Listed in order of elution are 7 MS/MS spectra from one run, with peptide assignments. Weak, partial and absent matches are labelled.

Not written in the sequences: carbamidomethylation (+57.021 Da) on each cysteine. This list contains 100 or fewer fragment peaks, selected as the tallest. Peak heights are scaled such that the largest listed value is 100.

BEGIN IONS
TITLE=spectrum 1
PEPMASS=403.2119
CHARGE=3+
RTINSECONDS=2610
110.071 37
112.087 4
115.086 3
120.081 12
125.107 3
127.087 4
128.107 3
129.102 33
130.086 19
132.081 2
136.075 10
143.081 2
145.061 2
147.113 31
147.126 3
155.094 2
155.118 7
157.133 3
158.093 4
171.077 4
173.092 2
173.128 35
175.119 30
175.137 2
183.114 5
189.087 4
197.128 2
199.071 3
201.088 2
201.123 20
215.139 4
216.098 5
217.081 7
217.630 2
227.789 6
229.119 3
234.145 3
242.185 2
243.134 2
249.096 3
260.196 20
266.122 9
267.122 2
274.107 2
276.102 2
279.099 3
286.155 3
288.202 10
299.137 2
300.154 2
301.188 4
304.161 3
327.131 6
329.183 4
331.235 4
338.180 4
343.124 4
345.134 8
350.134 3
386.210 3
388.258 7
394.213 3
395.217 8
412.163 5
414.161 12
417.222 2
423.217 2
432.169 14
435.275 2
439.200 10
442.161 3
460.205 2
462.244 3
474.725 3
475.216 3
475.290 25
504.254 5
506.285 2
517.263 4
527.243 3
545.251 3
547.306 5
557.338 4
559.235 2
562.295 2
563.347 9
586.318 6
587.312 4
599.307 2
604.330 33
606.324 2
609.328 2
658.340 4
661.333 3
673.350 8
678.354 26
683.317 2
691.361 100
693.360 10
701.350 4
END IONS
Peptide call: HQPVHYDAIK
Confidence: fairly confident, 95%
PTMs: none | Calculated mass: 1206.6146 Da | Bond coverage: 6 of 9 | Species: Mus musculus
Identified fragments: 110.071 (Imm-H), 129.102 (y1-H2O), 130.086 (y1-NH3), 136.075 (Imm-Y), 147.113 (y1), 242.185 (y2-H2O), 249.096 (b2-NH3), 260.196 (y2), 266.122 (b2), 300.154 (b5^2+), 331.235 (y3), 439.200 (b7^2+), 462.244 (b4), 474.725 (b8^2+), 599.307 (b5), 609.328 (y5)

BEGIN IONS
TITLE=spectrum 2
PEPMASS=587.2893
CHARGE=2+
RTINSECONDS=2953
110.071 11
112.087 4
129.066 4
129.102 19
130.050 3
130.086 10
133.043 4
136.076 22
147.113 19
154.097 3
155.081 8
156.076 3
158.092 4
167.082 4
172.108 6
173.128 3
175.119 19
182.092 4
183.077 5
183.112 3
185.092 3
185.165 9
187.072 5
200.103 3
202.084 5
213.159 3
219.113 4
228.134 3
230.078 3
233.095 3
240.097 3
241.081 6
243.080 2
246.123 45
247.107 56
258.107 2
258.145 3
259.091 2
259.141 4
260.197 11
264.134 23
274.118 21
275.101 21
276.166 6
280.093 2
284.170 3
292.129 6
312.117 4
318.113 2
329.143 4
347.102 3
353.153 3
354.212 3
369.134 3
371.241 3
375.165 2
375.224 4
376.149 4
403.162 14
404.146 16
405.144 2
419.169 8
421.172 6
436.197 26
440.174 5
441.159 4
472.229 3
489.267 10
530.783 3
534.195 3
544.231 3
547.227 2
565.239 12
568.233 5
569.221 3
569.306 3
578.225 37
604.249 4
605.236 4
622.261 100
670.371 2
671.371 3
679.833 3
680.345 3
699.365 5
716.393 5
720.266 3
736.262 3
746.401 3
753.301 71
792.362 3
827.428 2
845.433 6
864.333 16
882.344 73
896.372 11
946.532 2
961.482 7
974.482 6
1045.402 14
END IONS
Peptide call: QAEEQVNDLK
Confidence: fairly confident, 90%
PTMs: none | Calculated mass: 1172.5673 Da | Bond coverage: 7 of 9 | Species: Mus musculus
Identified fragments: 129.102 (y1-H2O), 130.086 (y1-NH3), 147.113 (y1), 172.108 (a2), 182.092 (b2-H2O), 183.077 (b2-NH3), 200.103 (b2), 260.197 (y2), 312.117 (b3-NH3), 329.143 (b3), 375.224 (y3), 440.174 (b4-H2O), 441.159 (b4-NH3), 489.267 (y4), 568.233 (b5-H2O), 569.221 (b5-NH3), 699.365 (y6-NH3), 716.393 (y6), 827.428 (y7-H2O), 845.433 (y7), 896.372 (b8-H2O), 974.482 (y8)
Probably co-isolated: QYEMGECTR (2+, m/z 587.24): 175.119 (y1), 276.166 (y2), 292.129 (b2), 421.172 (b3), 436.197 (y3), 565.239 (y4), 622.261 (y5), 753.301 (y6), 882.344 (y7), 1045.402 (y8)

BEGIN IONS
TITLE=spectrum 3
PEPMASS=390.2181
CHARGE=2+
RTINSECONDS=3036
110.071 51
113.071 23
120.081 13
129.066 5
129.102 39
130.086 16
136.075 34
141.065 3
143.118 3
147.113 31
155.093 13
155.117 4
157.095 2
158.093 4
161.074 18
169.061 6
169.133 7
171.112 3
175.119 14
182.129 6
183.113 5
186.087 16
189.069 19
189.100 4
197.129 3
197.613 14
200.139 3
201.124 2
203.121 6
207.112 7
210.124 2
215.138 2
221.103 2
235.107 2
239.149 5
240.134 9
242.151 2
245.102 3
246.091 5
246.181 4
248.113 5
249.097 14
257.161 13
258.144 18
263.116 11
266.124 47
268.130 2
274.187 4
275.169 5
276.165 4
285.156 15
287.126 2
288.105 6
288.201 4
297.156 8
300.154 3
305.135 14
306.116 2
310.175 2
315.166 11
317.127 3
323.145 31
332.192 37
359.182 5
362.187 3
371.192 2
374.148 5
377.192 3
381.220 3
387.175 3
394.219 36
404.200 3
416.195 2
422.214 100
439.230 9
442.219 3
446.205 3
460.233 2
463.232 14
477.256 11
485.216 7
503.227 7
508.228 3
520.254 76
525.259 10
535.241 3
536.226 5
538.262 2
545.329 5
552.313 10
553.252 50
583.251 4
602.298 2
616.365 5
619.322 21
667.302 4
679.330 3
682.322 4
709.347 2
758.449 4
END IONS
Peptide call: YAAVEVK
Confidence: leaning, 65%
Competing matches: YAGDIIK [doubtful, 20%]
Different peptides fit this precursor.
Identified fragments, assuming the first: 129.102 (y1-H2O), 130.086 (y1-NH3), 136.075 (Imm-Y), 147.113 (y1), 207.112 (a2), 235.107 (b2), 246.181 (y2), 545.329 (y5), 616.365 (y6)

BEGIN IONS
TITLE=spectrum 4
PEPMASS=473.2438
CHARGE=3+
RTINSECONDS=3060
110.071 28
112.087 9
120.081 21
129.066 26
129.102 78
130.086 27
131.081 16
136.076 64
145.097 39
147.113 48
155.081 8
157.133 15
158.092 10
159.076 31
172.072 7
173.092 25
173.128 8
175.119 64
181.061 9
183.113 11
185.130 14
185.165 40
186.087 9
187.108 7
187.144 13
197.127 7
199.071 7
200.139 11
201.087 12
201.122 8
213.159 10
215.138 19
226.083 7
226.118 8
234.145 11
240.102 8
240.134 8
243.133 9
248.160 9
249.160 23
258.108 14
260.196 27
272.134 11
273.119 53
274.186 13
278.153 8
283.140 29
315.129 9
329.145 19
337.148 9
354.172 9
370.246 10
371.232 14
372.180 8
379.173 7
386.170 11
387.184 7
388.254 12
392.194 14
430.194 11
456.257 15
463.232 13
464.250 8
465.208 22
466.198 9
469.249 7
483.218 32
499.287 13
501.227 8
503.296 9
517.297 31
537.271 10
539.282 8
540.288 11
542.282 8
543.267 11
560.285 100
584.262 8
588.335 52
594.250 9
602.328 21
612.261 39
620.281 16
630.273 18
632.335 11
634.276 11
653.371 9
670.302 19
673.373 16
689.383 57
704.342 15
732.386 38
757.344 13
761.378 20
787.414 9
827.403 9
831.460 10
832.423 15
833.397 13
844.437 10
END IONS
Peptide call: ENKEEVTAEQLK
Confidence: confident, 99%
PTMs: none | Calculated mass: 1416.7096 Da | Bond coverage: 8 of 11 | Species: Mus musculus
Identified fragments: 129.102 (y1-H2O), 130.086 (y1-NH3), 147.113 (y1), 226.083 (b2-H2O), 260.196 (y2), 329.145 (int(AEQ)), 354.172 (b3-H2O), 370.246 (y3-H2O), 371.232 (y3-NH3), 387.184 (int(KEE)), 388.254 (y3), 430.194 (int(TAEQ)), 483.218 (b4-H2O), 499.287 (y4-H2O), 501.227 (b4), 517.297 (y4), 588.335 (y5), 612.261 (b5-H2O), 630.273 (b5), 689.383 (y6)

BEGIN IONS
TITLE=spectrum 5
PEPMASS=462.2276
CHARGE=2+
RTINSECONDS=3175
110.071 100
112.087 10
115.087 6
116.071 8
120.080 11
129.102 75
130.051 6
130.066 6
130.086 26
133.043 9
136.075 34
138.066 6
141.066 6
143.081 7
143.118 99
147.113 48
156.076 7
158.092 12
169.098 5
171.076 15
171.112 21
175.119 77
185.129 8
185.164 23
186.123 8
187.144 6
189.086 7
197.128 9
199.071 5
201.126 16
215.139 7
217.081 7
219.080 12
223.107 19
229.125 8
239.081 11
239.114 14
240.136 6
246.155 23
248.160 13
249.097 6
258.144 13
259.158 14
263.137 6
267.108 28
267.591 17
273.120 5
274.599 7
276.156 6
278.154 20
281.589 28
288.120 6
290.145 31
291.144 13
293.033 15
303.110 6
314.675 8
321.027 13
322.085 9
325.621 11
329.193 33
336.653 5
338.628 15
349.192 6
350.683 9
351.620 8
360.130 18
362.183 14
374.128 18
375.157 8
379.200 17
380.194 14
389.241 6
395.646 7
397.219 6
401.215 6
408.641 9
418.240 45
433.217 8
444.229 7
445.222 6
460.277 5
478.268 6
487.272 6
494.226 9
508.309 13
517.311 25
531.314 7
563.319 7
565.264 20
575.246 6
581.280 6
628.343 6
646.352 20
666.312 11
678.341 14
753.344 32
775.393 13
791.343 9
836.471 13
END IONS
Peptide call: GLSTADMTK
Confidence: confident, 99%
PTMs: none | Calculated mass: 922.4430 Da | Bond coverage: 7 of 8 | Species: Mus musculus
Identified fragments: 129.102 (y1-H2O), 130.086 (y1-NH3), 143.118 (a2), 147.113 (y1), 171.112 (b2), 240.136 (b3-H2O), 248.160 (y2), 258.144 (b3), 288.120 (int(TAD)), 379.200 (y3), 494.226 (y4), 565.264 (y5), 666.312 (y6), 753.344 (y7)

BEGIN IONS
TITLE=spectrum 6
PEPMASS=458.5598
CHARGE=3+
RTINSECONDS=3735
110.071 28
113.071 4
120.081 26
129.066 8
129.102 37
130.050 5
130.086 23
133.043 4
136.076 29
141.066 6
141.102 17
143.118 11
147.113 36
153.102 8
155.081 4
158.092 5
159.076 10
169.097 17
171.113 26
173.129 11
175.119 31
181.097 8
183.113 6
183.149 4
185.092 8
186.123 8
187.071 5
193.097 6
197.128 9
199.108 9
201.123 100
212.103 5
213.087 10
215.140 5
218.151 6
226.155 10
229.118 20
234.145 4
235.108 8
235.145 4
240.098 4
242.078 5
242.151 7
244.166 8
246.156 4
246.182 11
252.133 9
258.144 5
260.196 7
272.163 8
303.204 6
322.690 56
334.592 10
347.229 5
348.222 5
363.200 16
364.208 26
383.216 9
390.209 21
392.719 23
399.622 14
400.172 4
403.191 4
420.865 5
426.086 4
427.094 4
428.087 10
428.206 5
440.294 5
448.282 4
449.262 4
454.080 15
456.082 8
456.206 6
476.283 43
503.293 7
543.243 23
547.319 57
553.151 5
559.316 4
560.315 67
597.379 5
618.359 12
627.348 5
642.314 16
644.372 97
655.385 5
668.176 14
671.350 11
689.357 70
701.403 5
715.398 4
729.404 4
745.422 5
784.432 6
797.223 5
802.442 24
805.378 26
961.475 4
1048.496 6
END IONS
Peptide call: LPDSGVYVCHAR
Confidence: fairly confident, 90%
PTMs: only the fixed ones | Calculated mass: 1372.6558 Da | Bond coverage: 9 of 11 | Species: Mus musculus
Identified fragments: 110.071 (Imm-H), 133.043 (Imm-C(cam)), 136.076 (Imm-Y), 158.092 (y1-NH3), 175.119 (y1), 183.149 (a2), 246.156 (y2), 383.216 (y3), 403.191 (y6^2+), 420.865 (y11^3+), 543.243 (y4), 642.314 (y5), 805.378 (y6), 961.475 (y8), 1048.496 (y9)
Probably co-isolated: LGTPALTSR (2+, m/z 458.27): 171.113 (b2), 272.163 (b3), 363.200 (y3), 476.283 (y4), 547.319 (y5), 644.372 (y6), 745.422 (y7), 802.442 (y8)

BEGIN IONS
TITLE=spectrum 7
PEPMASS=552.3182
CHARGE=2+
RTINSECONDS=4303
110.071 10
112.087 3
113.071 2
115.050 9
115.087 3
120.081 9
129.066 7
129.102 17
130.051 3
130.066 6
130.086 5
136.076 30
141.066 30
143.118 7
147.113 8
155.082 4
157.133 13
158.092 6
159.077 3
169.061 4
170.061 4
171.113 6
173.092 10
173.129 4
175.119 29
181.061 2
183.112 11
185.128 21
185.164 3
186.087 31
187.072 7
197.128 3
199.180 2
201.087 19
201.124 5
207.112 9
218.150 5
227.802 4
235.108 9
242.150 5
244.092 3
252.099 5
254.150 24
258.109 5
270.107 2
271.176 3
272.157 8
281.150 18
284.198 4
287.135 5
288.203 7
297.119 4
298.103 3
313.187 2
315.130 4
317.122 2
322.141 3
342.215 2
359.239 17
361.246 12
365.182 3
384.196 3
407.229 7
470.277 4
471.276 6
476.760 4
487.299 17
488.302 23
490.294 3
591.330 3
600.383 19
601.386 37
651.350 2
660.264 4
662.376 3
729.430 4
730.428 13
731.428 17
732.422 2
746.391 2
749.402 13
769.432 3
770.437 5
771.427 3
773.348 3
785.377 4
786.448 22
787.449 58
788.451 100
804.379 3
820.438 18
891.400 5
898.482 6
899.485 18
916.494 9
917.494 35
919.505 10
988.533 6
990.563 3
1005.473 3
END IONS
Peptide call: LAVASATETLK
Confidence: fairly confident, 90%
PTMs: none | Calculated mass: 1102.6234 Da | Bond coverage: 9 of 10 | Species: Mus musculus
Identified fragments: 129.102 (y1-H2O), 130.086 (y1-NH3), 147.113 (y1), 157.133 (a2), 185.128 (b2), 284.198 (b3), 361.246 (y3), 490.294 (y4), 591.330 (y5), 662.376 (y6), 749.402 (y7), 820.438 (y8), 919.505 (y9), 990.563 (y10)
Probably co-isolated: GGAEGELQALR (2+, m/z 550.79): 115.050 (b2), 175.119 (y1), 186.087 (b3), 288.203 (y2), 315.130 (b4), 359.239 (y3), 487.299 (y4), 600.383 (y5), 786.448 (y7)

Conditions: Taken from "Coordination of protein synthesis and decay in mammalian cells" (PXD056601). The material is from Mus musculus. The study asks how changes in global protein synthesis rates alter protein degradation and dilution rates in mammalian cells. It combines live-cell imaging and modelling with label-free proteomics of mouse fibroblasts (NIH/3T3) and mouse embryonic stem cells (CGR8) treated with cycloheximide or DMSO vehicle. Peptides were produced with trypsin as the protease. Tandem mass spectra were obtained on Orbitrap Exploris 480 by means of HCD fragmentation.